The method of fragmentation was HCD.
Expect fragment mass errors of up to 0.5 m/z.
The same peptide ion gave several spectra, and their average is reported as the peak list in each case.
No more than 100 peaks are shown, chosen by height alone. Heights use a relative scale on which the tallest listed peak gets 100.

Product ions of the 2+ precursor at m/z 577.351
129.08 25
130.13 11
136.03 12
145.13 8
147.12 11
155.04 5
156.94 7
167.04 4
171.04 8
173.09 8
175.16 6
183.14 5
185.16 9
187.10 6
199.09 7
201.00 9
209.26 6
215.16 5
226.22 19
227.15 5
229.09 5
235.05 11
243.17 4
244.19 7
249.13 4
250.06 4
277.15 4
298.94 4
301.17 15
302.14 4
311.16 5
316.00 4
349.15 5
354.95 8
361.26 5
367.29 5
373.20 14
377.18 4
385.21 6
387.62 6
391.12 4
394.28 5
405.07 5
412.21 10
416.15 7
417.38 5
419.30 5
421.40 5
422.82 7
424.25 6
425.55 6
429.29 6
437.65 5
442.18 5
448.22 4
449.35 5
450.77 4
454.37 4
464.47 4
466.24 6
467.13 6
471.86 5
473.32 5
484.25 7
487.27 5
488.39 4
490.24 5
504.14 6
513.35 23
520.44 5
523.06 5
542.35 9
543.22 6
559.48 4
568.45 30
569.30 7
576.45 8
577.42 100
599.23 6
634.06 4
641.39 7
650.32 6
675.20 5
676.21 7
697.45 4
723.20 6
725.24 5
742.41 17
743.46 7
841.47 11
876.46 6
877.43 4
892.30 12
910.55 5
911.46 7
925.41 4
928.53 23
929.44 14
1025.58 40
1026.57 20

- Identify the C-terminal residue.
  Residue: lysine (K).

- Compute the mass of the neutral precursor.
  M = (m/z − 1.00728) × 2 = 1152.687 Da.

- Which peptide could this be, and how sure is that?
  KPSVTVIQGPK
Estimated probability: 99%
Other possibilities: none

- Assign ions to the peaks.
  129.08 y1-H2O, 147.12 y1, 226.22 b2, 244.19 y2, 301.17 y3, 394.28 b4-H2O, 412.21 b4, 421.40 y8^2+, 429.29 y4, 513.35 b5 or y10^2+, 542.35 y5, 568.45 precursor-H2O^2+, 641.39 y6, 742.41 y7, 743.46 y7 iso1, 841.47 y8, 910.55 b9, 911.46 y9-NH3, 928.53 y9, 929.44 y9 iso1, 1025.58 y10, 1026.57 y10 iso1